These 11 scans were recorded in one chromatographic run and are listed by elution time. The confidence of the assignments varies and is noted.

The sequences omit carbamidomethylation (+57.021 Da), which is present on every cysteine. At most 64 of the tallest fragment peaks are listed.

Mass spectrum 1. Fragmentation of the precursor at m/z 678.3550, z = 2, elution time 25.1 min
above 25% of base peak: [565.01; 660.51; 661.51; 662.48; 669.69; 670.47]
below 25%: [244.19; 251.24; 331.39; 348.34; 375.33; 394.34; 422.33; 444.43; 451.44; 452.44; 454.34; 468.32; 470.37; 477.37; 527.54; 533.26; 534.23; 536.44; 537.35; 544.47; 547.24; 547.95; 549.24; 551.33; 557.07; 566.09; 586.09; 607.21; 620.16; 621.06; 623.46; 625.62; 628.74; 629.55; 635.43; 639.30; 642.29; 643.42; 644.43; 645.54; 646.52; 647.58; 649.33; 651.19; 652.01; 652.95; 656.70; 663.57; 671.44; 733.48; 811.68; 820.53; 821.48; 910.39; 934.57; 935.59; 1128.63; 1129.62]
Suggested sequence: VQGHNSSGTLSIR
Certainty: secure
Error: +0.1 ppm; Bonds covered: 6 of 12; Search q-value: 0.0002; Protein: Astrotactin-1 (Astn1, Q61137); Protein positions: 222-234; Taxon: Mus musculus; Precursor neutral mass: 1354.695 Da
Annotated peaks:
m/z 375.33: y3
m/z 394.34: a4
m/z 422.33: b4
m/z 470.37: y4-H2O
m/z 536.44: b5 or y10++
m/z 565.01: y11++
m/z 620.16: y12-H2O++
m/z 623.46: b6
m/z 646.52: y6
m/z 669.69: prec-H2O++
m/z 733.48: y7
m/z 820.53: y8
m/z 821.48: y8 iso1
m/z 934.57: y9
m/z 935.59: y9 iso1
m/z 1128.63: y11
m/z 1129.62: y11 iso1

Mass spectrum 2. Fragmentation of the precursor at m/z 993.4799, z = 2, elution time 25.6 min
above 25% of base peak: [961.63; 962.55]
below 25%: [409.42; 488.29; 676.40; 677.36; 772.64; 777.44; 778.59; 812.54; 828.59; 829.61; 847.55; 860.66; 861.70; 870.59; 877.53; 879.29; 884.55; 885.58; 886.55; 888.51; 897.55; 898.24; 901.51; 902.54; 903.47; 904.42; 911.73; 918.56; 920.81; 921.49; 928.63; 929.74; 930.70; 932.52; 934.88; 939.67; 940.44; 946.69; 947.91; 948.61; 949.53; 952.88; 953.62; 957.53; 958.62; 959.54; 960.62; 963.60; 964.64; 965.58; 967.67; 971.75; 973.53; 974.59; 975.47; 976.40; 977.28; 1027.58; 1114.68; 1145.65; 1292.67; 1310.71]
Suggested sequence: KHNNCM(ox)ASHLTPAVYAR
Certainty: probable
Error: +4.7 ppm; Bonds covered: 4 of 16; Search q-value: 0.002; Protein: Creatine kinase U-type, mitochondrial (Ckmt1, P30275); Protein positions: 59-75; Taxon: Mus musculus; Precursor neutral mass: 1984.945 Da
Annotated peaks:
m/z 676.40: y6
m/z 677.36: y6 iso1
m/z 777.44: y7
m/z 778.59: y7 iso1
m/z 929.74: y16++
m/z 959.54: b8

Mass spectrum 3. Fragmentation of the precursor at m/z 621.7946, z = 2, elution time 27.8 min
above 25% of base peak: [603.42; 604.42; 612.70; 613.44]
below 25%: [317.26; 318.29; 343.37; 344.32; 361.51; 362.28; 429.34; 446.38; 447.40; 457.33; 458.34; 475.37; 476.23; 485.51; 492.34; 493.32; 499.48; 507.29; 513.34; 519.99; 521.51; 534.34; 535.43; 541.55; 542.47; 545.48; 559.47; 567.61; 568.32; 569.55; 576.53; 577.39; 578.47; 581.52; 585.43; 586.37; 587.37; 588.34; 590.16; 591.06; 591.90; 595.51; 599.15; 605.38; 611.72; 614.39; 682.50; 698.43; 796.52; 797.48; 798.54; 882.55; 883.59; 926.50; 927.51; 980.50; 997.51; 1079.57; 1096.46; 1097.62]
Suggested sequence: CGVEDHVEAVK
Certainty: secure
Error: +2.9 ppm; Bonds covered: 6 of 10; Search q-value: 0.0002; Precursor neutral mass: 1241.575 Da
Annotated peaks:
m/z 317.26: b3 or y3
m/z 446.38: y4
m/z 545.48: y5
m/z 612.70: prec-H2O++
m/z 682.50: y6
m/z 698.43: b6
m/z 797.48: y7
m/z 798.54: y7 iso1
m/z 926.50: b8 or y8
m/z 997.51: b9
m/z 1096.46: b10
m/z 1097.62: b10 iso1

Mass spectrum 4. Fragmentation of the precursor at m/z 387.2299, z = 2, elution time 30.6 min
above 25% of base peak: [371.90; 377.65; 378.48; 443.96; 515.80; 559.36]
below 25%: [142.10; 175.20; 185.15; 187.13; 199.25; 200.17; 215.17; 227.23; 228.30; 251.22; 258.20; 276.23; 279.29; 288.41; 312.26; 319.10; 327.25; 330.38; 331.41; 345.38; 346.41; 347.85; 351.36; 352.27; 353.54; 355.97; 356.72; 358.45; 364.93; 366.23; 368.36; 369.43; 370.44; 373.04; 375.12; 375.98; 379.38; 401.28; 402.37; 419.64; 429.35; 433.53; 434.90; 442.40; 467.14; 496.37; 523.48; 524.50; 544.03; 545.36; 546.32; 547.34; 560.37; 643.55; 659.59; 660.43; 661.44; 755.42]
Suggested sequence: LTDVGIR
Certainty: secure
Error: +1.2 ppm; Bonds covered: 6 of 6; Precursor neutral mass: 772.445 Da
Annotated peaks:
m/z 175.20: y1
m/z 187.13: a2
m/z 215.17: b2
m/z 288.41: y2
m/z 312.26: b3-H2O
m/z 327.25: y3-H2O
m/z 330.38: b3
m/z 345.38: y3
m/z 378.48: prec-H2O++
m/z 401.28: a4
m/z 429.35: b4
m/z 559.36: y5
m/z 560.37: y5 iso1
m/z 660.43: y6

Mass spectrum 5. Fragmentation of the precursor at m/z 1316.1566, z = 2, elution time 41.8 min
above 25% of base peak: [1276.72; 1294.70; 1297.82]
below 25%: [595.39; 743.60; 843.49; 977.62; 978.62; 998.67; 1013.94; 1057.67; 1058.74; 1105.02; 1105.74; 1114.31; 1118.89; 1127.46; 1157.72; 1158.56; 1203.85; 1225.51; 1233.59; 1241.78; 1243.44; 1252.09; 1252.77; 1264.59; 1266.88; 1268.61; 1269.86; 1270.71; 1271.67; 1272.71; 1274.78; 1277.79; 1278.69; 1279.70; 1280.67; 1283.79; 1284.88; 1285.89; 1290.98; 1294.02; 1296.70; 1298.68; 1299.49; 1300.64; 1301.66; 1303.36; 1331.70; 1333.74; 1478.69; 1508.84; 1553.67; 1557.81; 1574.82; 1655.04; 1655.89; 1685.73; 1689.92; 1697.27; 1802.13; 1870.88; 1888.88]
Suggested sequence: KPYQLIAQDNEPEKPVADSETKM
Certainty: secure
Error: +3.4 ppm; Bonds covered: 10 of 22; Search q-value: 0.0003; Protein: Excitatory amino acid transporter 1 (Slc1a3, P56564); Protein positions: 521-543; Taxon: Mus musculus; Precursor neutral mass: 2630.299 Da
Annotated peaks:
m/z 595.39: y5
m/z 743.60: b6
m/z 977.62: y9
m/z 978.62: y9 iso1
m/z 1057.67: b9
m/z 1058.74: b9 iso1
m/z 1105.74: y10
m/z 1203.85: y21++
m/z 1241.78: b22++
m/z 1252.09: y22++
m/z 1283.79: b11-NH3
m/z 1300.64: b11
m/z 1301.66: b11 iso1
m/z 1331.70: y12
m/z 1508.84: b13-H2O
m/z 1557.81: y14-NH3
m/z 1574.82: y14
m/z 1655.04: b14
m/z 1655.89: b14 iso1
m/z 1689.92: y15
m/z 1870.88: y17-H2O
m/z 1888.88: y17

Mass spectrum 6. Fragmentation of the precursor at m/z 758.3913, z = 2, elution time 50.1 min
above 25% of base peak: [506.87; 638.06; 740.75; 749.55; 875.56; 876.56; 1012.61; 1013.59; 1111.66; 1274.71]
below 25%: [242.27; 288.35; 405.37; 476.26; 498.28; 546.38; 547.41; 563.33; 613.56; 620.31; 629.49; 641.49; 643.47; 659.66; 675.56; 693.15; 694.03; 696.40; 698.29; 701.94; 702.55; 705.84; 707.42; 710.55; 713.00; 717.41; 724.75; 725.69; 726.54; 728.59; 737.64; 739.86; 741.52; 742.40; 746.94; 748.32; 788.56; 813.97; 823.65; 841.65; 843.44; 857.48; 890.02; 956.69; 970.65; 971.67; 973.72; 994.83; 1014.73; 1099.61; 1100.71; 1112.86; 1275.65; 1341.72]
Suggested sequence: IQYVHSLEELER
Certainty: secure
Error: -3.2 ppm; Bonds covered: 10 of 11; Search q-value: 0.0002; Protein: Caytaxin (Atcay, Q8BHE3); Protein positions: 296-307; Taxon: Mus musculus; Precursor neutral mass: 1514.768 Da
Annotated peaks:
m/z 242.27: b2
m/z 405.37: b3
m/z 506.87: y8++
m/z 546.38: y4
m/z 547.41: y4 iso1
m/z 613.56: a5
m/z 638.06: y10++
m/z 641.49: b5
m/z 675.56: y5
m/z 693.15: y11-H2O++
m/z 701.94: y11++
m/z 710.55: b6-H2O
m/z 728.59: b6
m/z 749.55: prec-H2O++
m/z 788.56: y6
m/z 823.65: b7-H2O
m/z 841.65: b7
m/z 857.48: y7-H2O
m/z 875.56: y7
m/z 876.56: y7 iso1
m/z 970.65: b8
m/z 971.67: b8 iso1
m/z 1012.61: y8
m/z 1013.59: y8 iso1
m/z 1099.61: b9
m/z 1111.66: y9
m/z 1274.71: y10
m/z 1275.65: y10 iso1
m/z 1341.72: b11

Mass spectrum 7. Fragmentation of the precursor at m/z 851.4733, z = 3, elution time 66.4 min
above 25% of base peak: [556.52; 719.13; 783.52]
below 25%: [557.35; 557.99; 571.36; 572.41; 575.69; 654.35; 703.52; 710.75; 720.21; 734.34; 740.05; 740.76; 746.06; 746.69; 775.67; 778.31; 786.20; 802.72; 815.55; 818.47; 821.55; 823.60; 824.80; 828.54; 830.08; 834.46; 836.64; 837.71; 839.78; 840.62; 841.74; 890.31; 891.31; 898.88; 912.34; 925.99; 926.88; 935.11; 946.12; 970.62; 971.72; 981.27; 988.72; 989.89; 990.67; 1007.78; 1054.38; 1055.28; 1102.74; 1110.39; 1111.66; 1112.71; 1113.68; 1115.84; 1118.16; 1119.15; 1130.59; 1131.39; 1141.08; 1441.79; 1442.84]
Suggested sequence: FGLQEQATLKPLDPVLCTLRPR
Certainty: secure
Error: +1.4 ppm; Bonds covered: 8 of 21; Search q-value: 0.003; Protein: Cholesterol 24-hydroxylase (Cyp46a1, Q9WVK8); Protein positions: 468-489; Taxon: Mus musculus; Precursor neutral mass: 2551.398 Da
Annotated peaks:
m/z 556.52: y9++
m/z 719.13: y12++
m/z 746.06: y19+++
m/z 839.78: y14++
m/z 890.31: y15++
m/z 925.99: y16++
m/z 989.89: y17++
m/z 1054.38: y18++ or b19-H2O++
m/z 1111.66: y9
m/z 1112.71: y9 iso1
m/z 1118.16: y19++
m/z 1141.08: b20++
m/z 1441.79: b13
m/z 1442.84: b13 iso1

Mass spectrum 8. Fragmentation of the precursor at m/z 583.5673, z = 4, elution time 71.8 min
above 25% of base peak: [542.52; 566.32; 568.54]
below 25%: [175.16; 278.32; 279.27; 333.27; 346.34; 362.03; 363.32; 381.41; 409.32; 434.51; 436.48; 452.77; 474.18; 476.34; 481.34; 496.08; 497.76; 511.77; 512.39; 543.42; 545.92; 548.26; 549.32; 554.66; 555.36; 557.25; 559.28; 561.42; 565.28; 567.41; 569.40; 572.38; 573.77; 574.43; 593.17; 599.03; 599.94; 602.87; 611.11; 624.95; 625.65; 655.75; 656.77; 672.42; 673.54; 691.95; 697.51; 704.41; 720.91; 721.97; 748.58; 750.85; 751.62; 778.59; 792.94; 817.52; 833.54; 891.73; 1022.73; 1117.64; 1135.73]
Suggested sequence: LEAVHEVLMLLPPAHYETLR
Certainty: secure
Error: -2.4 ppm; Bonds covered: 7 of 19; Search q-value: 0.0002; Protein: Beta-chimaerin (Chn2, Q80XD1); Protein positions: 249-268; Taxon: Mus musculus; Precursor neutral mass: 2330.240 Da
Annotated peaks:
m/z 175.16: y1
m/z 542.52: y9++
m/z 568.54: b10++
m/z 599.03: y10++
m/z 624.95: b11++
m/z 655.75: y11++
m/z 697.51: y18+++
m/z 720.91: y12++
m/z 778.59: b7
m/z 1117.64: b10-H2O
m/z 1135.73: b10

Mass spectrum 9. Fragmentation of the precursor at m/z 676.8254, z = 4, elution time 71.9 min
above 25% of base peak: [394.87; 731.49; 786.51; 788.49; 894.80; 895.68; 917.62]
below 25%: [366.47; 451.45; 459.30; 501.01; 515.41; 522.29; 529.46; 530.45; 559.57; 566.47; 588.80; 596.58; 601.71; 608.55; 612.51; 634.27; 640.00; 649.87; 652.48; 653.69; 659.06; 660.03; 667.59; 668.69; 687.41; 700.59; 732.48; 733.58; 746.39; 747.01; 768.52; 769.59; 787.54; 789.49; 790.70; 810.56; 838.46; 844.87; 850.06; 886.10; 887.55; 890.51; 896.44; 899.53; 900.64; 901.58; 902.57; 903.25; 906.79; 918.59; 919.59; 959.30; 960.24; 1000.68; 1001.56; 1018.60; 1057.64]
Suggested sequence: ITGTNAEVMPAQWEFQIGPCEGIR
Certainty: secure
Error: -2.2 ppm; Bonds covered: 11 of 23; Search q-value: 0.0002; Protein: Glutamine synthetase (Glul, P15105); Protein positions: 190-213; Taxon: Mus musculus; Precursor neutral mass: 2703.272 Da
Annotated peaks:
m/z 366.47: y6++
m/z 394.87: y7++
m/z 451.45: y8++
m/z 515.41: y9++
m/z 634.27: y5
m/z 687.41: b7
m/z 700.59: b13++
m/z 731.49: y6
m/z 732.48: y6 iso1
m/z 746.39: y12++
m/z 768.52: b8-H2O
m/z 786.51: b8
m/z 787.54: b8 iso1
m/z 788.49: y7
m/z 789.49: y7 iso1
m/z 810.56: y13++
m/z 838.46: b15++
m/z 894.80: y15++
m/z 899.53: b9-H2O
m/z 901.58: y8
m/z 917.62: b9
m/z 918.59: b9 iso1
m/z 959.30: b17++
m/z 1000.68: y17-H2O++
m/z 1057.64: a11

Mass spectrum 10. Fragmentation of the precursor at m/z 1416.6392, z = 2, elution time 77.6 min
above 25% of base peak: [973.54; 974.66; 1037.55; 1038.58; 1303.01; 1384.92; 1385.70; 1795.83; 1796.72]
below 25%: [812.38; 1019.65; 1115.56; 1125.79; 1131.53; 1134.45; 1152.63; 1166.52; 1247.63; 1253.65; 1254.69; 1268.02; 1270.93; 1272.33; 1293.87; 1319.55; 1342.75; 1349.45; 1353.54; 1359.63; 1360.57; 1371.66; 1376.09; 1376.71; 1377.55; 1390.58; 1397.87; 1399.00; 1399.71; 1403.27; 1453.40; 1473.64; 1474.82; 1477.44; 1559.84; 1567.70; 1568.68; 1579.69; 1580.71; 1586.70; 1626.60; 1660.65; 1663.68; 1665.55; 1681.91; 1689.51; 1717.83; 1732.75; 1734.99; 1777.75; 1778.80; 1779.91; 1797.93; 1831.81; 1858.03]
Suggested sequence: LDWSHNFTNMLGYTDPQFTELM(ox)R
Certainty: probable
Error: -1.6 ppm; Bonds covered: 10 of 22; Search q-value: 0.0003; Precursor neutral mass: 2831.264 Da
Annotated peaks:
m/z 812.38: y6
m/z 973.54: a8
m/z 1037.55: y8
m/z 1038.58: y8 iso1
m/z 1115.56: b9
m/z 1152.63: y9
m/z 1166.52: y19++
m/z 1253.65: y10
m/z 1254.69: y10 iso1
m/z 1303.01: y21++
m/z 1359.63: b11
m/z 1399.71: b12-NH3 or y11-NH3
m/z 1473.64: y12
m/z 1474.82: y12 iso1
m/z 1568.68: y13-H2O
m/z 1579.69: b13
m/z 1580.71: b13 iso1
m/z 1586.70: y13
m/z 1663.68: b14-NH3
m/z 1717.83: y14
m/z 1777.75: b15-H2O
m/z 1778.80: b15-NH3
m/z 1779.91: b15-NH3 iso1
m/z 1795.83: b15
m/z 1796.72: b15 iso1
m/z 1831.81: y15

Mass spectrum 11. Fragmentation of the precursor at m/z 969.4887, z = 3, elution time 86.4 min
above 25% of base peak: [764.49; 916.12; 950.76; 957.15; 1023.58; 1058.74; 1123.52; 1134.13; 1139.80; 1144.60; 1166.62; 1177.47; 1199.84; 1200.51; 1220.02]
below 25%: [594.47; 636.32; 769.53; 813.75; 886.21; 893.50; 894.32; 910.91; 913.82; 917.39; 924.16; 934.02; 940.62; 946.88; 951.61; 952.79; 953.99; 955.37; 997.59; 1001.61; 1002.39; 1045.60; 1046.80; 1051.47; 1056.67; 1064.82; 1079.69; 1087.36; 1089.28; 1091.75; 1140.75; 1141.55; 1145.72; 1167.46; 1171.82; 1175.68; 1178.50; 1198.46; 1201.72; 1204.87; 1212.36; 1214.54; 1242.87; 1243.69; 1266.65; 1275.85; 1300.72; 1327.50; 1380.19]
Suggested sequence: LVQYLLMNPTNDGGQWDM(ox)LVNIVEK
Certainty: uncertain
Other possibilities: LVQYLLM(ox)NPTNDGGQWDMLVNIVEK - outside chance
The site of the modification is ambiguous.
Precursor neutral mass: 2905.444 Da
Annotated peaks for the first candidate:
m/z 916.12: b16++
m/z 1023.58: y18++
m/z 1089.28: y19++
m/z 1266.65: b22++

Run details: The sample material stems from Mus musculus. Recorded for this sample: run type: fraction series; material: brain; extract: whole proteome, in-gel tryptic digest; fraction: 8. Protease: trypsin. MS instrument: LTQ Orbitrap | fragmentation: CID. The fragment scans are low resolution (about ±0.5 m/z).